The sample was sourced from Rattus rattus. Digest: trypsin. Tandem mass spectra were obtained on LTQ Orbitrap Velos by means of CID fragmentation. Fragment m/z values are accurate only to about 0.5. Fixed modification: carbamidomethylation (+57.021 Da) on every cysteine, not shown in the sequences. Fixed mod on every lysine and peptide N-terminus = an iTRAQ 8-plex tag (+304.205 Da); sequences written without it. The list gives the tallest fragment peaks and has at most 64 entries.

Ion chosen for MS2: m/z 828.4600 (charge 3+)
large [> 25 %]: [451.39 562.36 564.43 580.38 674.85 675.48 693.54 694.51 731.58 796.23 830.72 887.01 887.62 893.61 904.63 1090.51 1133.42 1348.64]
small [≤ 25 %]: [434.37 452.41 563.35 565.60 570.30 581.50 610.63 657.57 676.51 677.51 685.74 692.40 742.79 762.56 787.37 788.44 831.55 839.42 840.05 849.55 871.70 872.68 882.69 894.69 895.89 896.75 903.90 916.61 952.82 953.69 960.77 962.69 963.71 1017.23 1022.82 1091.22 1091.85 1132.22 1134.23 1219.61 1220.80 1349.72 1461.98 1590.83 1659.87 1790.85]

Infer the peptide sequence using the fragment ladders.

Precursor: m/z 828.4600; charge: 3+; neutral mass: 2482.358 Da.

Reading from the C-terminal end, the y series starts at water plus a proton (19.018):
y1 451.39: +432.37 = K(+304.21)
y2 580.38: +128.99 = E
y3 693.54: +113.16 = L/I
y5 893.61: +200.07 = a gap that fits A + E, or L/I + S, or T + V (order open)
y6 1022.82: +129.21 = E
The last y ion falls 1460.55 short of MH+, which corresponds to a gap, left open

b ladder as read from the N-terminus, with a proton (1.007) as the base:
b2 562.36: +561.35 = a gap that fits A + W, or C(+57.02) + P, or E + Q, or R + T, after taking off the terminal +304.21 (order open)
b3 675.48: +113.12 = L/I
b4 762.56: +87.08 = S
b5 849.55: +86.99 = S
b6 962.69: +113.14 = L/I
b8 1219.61: +256.92 = a gap that fits A + W, or C(+57.02) + P, or E + Q, or R + T (order open)
b9 1348.64: +129.03 = E
b10 1461.98: +113.34 = L/I
b11 1590.83: +128.85 = E
b13 1790.85: +200.02 = a gap that fits A + E, or L/I + S, or T + V (order open)
Step from the final b ion to the whole peptide (MH+ - H2O): 674.50 = a gap, left open

What the steps support is <561.35>LSSL<256.92>ELE<200.02>LEK; they leave the rest open. Each L may be isoleucine.

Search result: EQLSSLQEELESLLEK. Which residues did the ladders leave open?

- (itraq8)-EQ: calculated 561.307, observed 561.35
- QE: calculated 257.101, observed 256.92
- SL: calculated 200.116, observed 200.02
Calculated mass 2482.363 Da; observed 2482.358 Da.

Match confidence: confident
Fragment matches: 434.37: b1 or y1-17, 451.39: y1, 452.41: y1 13C, 562.36: b2, 580.38: y2, 581.50: y2 13C, 610.63: b8(2+), 657.57: b3-18, 674.85: b9(2+), 675.48: b3, 693.54: y3, 694.51: y3 13C, 731.58: b10(2+), 762.56: b4, 796.23: b11(2+), 830.72: b12-18(2+), 839.42: b12(2+), 849.55: b5, 887.01: b13-18(2+), 893.61: y5, 894.69: y5 13C, 952.82: b14(2+) or y14-18(2+), 962.69: b6, 963.71: b6 13C, 1017.23: b15(2+), 1022.82: y6, 1219.61: b8, 1220.80: b8 13C, 1348.64: b9, 1349.72: b9 13C, 1461.98: b10, 1590.83: b11, 1659.87: b12-18, 1790.85: b13